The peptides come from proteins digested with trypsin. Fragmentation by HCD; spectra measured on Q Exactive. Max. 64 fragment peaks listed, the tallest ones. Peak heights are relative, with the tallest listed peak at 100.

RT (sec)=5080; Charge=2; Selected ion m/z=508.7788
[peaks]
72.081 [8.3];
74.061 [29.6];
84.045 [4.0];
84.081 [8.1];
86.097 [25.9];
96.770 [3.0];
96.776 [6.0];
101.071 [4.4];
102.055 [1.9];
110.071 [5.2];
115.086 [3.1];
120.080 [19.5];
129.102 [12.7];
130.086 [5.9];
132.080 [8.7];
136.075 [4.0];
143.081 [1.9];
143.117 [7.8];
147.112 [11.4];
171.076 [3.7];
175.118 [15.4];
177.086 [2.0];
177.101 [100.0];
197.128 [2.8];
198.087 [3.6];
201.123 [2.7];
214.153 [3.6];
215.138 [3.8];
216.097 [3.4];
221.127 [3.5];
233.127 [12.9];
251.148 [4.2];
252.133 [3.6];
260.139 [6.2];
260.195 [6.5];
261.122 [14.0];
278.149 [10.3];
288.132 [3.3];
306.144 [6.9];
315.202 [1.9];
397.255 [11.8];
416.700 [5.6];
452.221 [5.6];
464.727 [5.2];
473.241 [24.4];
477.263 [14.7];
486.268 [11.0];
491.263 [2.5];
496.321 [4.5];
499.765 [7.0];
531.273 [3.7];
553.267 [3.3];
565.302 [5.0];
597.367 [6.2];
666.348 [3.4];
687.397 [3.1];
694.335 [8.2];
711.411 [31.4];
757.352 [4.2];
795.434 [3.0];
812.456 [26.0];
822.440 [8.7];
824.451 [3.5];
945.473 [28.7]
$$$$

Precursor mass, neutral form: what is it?
The neutral mass is 1015.543 Da, from (m/z − 1.00728) × 2.

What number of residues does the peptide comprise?
A total of 8 residues.

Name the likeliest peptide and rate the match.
{"[Carbamidomethyl]-FTNTVHIK": 0.85}

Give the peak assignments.
72.081 (V immonium); 74.061 (T immonium); 84.081 (K-NH3 immonium); 86.097 (L/I immonium); 110.071 (H immonium); 120.080 (F immonium); 129.102 (y1-H2O); 130.086 (y1-NH3); 147.112 (y1); 177.101 (a1); 198.087 (int(TN-H2O)); 201.123 (int(TV)); 216.097 (int(TN)); 251.148 (int(HI)); 260.195 (y2); 278.149 (a2); 288.132 (b2-H2O); 306.144 (b2); 397.255 (y3); 452.221 (int(NTVH)); 496.321 (y4); 597.367 (y5); 711.411 (y6); 757.352 (b6); 795.434 (y7-NH3); 812.456 (y7)

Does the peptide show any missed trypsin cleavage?
It has none.

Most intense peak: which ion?
The m/z 177.101 peak is a1, meaning the first residue (F), charge 1+, minus CO.

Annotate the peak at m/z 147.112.
Identity of m/z 147.112: y1 - the last residue (K), charge 1+.